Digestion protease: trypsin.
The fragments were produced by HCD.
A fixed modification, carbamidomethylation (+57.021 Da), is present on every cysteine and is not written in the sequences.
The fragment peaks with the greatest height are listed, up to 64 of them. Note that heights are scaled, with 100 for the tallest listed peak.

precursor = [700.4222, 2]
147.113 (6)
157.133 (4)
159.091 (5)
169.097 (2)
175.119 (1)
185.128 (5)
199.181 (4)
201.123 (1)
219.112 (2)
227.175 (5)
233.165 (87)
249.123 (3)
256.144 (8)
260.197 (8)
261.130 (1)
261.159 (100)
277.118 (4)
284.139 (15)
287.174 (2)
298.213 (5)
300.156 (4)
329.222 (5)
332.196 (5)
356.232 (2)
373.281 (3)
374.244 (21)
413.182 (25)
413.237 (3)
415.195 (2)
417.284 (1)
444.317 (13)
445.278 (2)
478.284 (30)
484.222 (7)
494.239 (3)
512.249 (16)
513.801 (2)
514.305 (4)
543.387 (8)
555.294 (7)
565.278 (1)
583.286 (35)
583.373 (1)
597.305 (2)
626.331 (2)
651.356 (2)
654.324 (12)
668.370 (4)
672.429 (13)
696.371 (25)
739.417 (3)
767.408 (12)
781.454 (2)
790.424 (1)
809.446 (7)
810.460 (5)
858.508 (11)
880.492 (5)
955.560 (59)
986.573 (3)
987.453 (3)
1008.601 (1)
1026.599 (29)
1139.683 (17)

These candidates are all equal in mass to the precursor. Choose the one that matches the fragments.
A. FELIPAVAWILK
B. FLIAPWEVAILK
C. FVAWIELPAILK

FLIAPWEVAILK, choice B. Count of matched b and y ions: 4 for A, 15 for B and 4 for C.

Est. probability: 99%
Fragment ions:
| m/z | ion |
|---|---|
| 261.159 | b2 |
| 233.165 | a2 |
| 955.560 | y8 |
| 583.286 | int PWEVA |
| 478.284 | y8 2+ |
| 1026.599 | y9 |
| 413.182 | int PWE |
| 696.371 | int PWEVAI |
| 374.244 | b3 |
| 1139.683 | y10 |
| 512.249 | int PWEV |
| 284.139 | int PW |
| 672.429 | y6 |
| 444.317 | y4 |
| 858.508 | y7 |
| 543.387 | y5 |
| 260.197 | y2 |
| 256.144 | int PW-CO |
| 484.222 | int APWE |
| 147.113 | y1 |
| 159.091 | imm(W) |
| 227.175 | int LI |
| 185.128 | int IA |
| 298.213 | int LIA |
| 199.181 | int LI-CO |
| 157.133 | int IA-CO |
| 300.156 | int EVA |
| 373.281 | y3 |
| 413.237 | int EVAI |
| 513.801 | y9 2+ |
| 445.278 | b4 |
| 169.097 | int AP |
| 415.195 | int WEV |
| 356.232 | b3-H2O |
| 417.284 | a4 |